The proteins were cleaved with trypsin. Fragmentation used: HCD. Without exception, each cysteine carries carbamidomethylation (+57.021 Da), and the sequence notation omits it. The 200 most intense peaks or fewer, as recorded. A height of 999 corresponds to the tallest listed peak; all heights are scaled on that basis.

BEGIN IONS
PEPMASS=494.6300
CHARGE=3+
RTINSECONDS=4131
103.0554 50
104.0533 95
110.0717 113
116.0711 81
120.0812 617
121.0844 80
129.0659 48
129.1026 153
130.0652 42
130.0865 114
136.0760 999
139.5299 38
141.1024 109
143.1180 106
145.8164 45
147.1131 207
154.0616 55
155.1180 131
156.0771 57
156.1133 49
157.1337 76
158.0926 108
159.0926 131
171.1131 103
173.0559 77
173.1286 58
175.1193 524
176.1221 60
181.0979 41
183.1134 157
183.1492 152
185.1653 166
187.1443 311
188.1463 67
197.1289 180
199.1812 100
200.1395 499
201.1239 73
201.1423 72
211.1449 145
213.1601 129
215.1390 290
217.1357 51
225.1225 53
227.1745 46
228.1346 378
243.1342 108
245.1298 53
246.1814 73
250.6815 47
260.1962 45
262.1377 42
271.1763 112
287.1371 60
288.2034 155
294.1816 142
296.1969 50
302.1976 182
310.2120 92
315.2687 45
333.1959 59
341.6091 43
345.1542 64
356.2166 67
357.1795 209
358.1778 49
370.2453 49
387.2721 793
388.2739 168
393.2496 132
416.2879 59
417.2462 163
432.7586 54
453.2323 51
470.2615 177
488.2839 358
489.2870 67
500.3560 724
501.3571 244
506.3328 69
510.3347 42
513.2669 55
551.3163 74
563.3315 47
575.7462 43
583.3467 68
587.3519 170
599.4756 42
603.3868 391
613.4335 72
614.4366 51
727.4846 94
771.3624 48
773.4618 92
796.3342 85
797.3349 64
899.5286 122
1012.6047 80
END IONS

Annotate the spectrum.
  175.12 y1
  288.20 y2
  387.27 y3
  500.36 y4
  250.68 y4(2+)
  727.48 y6
  899.53 y8
  228.13 b2
  357.18 b3
  470.26 b4
  583.35 b5
  158.09 y1-NH3
  271.18 y2-NH3
  370.25 y3-NH3
  453.23 b4-NH3
  200.14 a2
  356.22 int(IEI)
  176.12 y1 iso1
  201.14 a2 iso1
  388.27 y3 iso1
  501.36 y4 iso1

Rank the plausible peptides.
NIEILGDNLIVIR
ID confidence: 99%

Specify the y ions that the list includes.
y1, y2, y3, y4, y6 and y8.

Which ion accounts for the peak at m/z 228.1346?
The signal at m/z 228.1346 corresponds to b2, namely the first 2 residues (NI), charge 1+.

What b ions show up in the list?
b2, b3, b4 and b5.

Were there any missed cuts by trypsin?
It has none.